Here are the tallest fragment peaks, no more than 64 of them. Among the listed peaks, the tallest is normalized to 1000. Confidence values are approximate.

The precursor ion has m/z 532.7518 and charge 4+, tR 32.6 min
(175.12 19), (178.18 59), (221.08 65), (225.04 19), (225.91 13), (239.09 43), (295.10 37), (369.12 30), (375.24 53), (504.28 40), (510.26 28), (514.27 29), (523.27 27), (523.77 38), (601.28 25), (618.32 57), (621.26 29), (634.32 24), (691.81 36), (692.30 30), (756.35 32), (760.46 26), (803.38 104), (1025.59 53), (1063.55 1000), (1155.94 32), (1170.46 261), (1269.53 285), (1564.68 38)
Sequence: M(ox)HGVQYDAHDVLQNESLR, 90%
Modified residues: oxidation on M1
Monoisotopic mass: 2126.9804 Da
Mass error: -1.1 ppm
Matched intensity: 30%
Backbone bonds with an ion: 7 of 17
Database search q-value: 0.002
Protein match: Glutaredoxin-related protein 5, mitochondrial (Grx5, Q8SXQ5)
Location: 78-95
Precursor neutral mass: 2126.978 Da
Order not fixed by the main ion series: M1-D10, S16-L17
Identified fragments: 175.12 y1, 375.24 y3, 504.28 y4, 618.32 y5, 691.81 b12^2, 1170.46 b10, 1269.53 b11

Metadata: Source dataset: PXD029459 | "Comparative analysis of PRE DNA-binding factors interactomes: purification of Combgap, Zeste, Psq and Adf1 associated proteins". Sample origin: Drosophila melanogaster. Affinity purification coupled to mass spectrometry was used to identify proteins associated with four Polycomb Response Element DNA-binding factors (Combgap, Psq, Zeste and Adf1) in Drosophila. Nuclear extracts from S2 cells were immunoprecipitated with polyclonal antibodies against each factor or with non-immune rabbit IgG as a control, each in triplicate. Recorded for this sample: strain: S2 cells; material: nuclear extract; extract: immunoprecipitation eluate. Protease for the digest: trypsin. The instrument used was Orbitrap Fusion Lumos.